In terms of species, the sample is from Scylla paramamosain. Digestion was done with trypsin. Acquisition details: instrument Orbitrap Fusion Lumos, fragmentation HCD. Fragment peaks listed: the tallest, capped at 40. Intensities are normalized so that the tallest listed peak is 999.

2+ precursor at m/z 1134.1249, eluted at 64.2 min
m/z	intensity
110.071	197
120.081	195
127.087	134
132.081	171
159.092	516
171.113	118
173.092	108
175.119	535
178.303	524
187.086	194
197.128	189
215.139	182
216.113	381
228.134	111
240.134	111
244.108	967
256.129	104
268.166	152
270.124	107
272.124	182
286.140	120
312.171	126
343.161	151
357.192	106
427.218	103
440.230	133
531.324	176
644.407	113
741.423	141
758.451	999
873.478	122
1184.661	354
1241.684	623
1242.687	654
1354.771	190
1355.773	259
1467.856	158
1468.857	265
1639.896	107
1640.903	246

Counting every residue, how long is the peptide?
It contains 22 residues.

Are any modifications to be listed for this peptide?
The answer is no.

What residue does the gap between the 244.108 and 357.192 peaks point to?
The observed gap, 113.084, agrees with the residue mass of leucine or isoleucine (L/I), 113.084.

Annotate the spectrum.
ion	m/z
y1	175.119
y5	531.324
y6	644.407
y7	758.451
y8	873.478
y11	1184.661
y12	1241.684
y13	1354.771
y14	1467.856
y16	1639.896
b2	244.108
b3	357.192
y7-NH3	741.423
b4-H2O	440.230
a2	216.113
internal-AV	171.113
internal-TA	173.092
internal-IT-H2O	197.128
internal-IT	215.139
internal-NL	228.134
internal-GPT	256.129
internal-LGP	268.166
internal-VGD	272.124
internal-GDL	286.140
internal-LDN	343.161
internal-PTLD	427.218
Imm-W	159.092
y12 iso1	1242.687
y13 iso1	1355.773
y14 iso1	1468.857

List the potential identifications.
GWITAVGDLLGPTLDNLGSLVR (prob. 99%)

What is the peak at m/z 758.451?
m/z 758.451 is assigned as y7, that is, the last 7 residues (NLGSLVR), charge 1+.

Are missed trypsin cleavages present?
It has none.